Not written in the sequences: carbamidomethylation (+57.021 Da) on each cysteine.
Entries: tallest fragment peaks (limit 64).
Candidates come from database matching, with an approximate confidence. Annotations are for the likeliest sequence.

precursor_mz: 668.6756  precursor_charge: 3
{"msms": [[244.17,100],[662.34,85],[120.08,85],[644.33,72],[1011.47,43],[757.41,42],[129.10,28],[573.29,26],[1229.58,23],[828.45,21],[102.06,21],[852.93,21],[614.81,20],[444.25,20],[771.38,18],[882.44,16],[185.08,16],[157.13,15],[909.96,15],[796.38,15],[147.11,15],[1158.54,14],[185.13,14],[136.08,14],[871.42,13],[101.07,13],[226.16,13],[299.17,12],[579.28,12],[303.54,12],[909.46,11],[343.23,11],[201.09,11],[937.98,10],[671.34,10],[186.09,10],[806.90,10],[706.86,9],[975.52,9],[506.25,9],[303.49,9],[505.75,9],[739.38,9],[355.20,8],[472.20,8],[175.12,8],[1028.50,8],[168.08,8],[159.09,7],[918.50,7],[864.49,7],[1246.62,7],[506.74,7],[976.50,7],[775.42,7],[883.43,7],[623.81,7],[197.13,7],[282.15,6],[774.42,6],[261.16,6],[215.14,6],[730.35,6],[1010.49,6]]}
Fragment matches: 147.11 -> y1 | 244.17 -> y2 | 444.25 -> y4 | 573.29 -> y5 | 644.33 -> y6 | 757.41 -> y7 | 828.45 -> y8 | 975.52 -> y9 | 796.38 -> y14++ | 852.93 -> y15++ | 909.46 -> y16++ | 937.98 -> y17++ | 129.10 -> y1-H2O | 226.16 -> y2-H2O | 355.20 -> y3-H2O | 282.15 -> b3-H2O | 882.44 -> b8-H2O | 1011.47 -> b9-H2O | 1158.54 -> b10-H2O | 1229.58 -> b11-H2O | 102.06 -> a1 | 157.13 -> internal-AL-CO | 185.13 -> internal-AL | 201.09 -> internal-AE | 120.08 -> F immonium | 909.96 -> y16++ M+1
Top hit: EGLLSRN(+0.98)EEFALAEAEPK
Chance of being right: 90%
Modifications: deamidation on N7
Mass error: +10.1 ppm
Explained intensity: 61%
Bond coverage: 12 of 17
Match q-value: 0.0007
Protein: S-layer homology domain-containing protein (KB449_11300, A0ABT6TFD7)
Residues: 122-139

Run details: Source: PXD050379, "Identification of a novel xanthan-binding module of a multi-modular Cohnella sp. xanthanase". The sample derives from Cohnella sp. Sample conditions: strain: 56 VKM B-36720; genome: JAZDQE000000000; material: culture supernatant (secretome); extract: in-gel tryptic digest. Proteolysis: trypsin. Instrument and fragmentation method: Q Exactive HF, HCD.